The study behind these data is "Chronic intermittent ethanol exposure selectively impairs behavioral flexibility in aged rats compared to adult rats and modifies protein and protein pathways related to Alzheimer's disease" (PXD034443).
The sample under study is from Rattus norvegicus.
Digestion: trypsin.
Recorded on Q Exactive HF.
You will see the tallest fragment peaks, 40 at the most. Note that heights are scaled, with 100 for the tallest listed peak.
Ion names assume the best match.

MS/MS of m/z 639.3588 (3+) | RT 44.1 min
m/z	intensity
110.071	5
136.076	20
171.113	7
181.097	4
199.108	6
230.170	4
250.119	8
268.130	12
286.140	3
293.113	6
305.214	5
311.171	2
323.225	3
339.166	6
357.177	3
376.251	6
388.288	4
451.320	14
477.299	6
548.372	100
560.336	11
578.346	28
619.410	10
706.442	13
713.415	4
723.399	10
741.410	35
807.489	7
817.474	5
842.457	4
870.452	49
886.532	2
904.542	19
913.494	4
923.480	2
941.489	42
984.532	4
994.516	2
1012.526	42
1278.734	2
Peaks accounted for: {"136.076": "immonium Y", "171.113": "internal PT-CO", "181.097": "internal PT-H2O", "199.108": "internal PT", "268.130": "internal PTS-H2O", "286.140": "internal PTS", "293.113": "internal YE", "305.214": "intact tag", "357.177": "internal APTS", "376.251": "b1", "451.320": "y1", "477.299": "b2", "548.372": "y2", "560.336": "b3-H2O", "578.346": "b3", "619.410": "y3", "706.442": "y4", "713.415": "a4", "723.399": "b4-H2O", "741.410": "b4", "807.489": "y5", "842.457": "a5", "870.452": "b5", "886.532": "y6-H2O", "904.542": "y6", "913.494": "a6", "923.480": "b6-H2O", "941.489": "b6", "984.532": "a7", "994.516": "b7-H2O", "1012.526": "b7"}
First choice: (tmtpro)-ATTYEAAPTSAPK(tmtpro)
Certainty: 0.99
Precursor error: -0.1 ppm; Matched intensity: 93%; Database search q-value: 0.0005; Protein: Netrin receptor DCC (Dcc, Q63155)